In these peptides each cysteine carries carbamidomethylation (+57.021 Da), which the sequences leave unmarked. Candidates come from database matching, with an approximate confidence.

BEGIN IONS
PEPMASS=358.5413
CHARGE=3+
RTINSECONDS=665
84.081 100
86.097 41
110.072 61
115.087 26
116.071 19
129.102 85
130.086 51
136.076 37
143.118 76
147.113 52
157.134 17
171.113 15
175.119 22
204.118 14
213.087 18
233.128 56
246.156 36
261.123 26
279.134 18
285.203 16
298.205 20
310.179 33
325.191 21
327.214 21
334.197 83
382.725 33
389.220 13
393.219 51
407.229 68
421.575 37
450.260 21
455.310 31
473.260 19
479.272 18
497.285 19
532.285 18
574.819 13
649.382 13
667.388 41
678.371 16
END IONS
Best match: GLRKPDPYK [confident, 99%]
Monoisotopic mass: 1072.6029 Da; Share of listed intensity explained: 70%; Cleavages seen: 6 of 8; Source protein: Large ribosomal subunit protein uL6 (rplF, Q0RRQ6); Residues: 150-158; Neutral mass: 1072.602 Da
Peak assignments: 84.08: imm K-NH3; 86.10: imm L/I; 129.10: y1-H2O; 130.09: y1-NH3; 136.08: imm Y; 143.12: a2; 147.11: y1; 171.11: b2; 204.12: y3++; 213.09: int. PD; 233.13: int. PY-CO; 261.12: int. PY; 285.20: int. RK; 310.18: y2; 325.19: b6-H2O++; 327.21: b3; 334.20: b6++; 382.73: b7++; 389.22: y3-H2O; 407.23: y3; 455.31: b4; 497.29: int. RKPD; 649.38: b6-H2O; 667.39: b6

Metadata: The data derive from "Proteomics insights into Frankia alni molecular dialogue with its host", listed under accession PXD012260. The sample material stems from Frankia alni ACN14a. Digestion of the proteins employed trypsin. Instrument for these spectra: Q Exactive.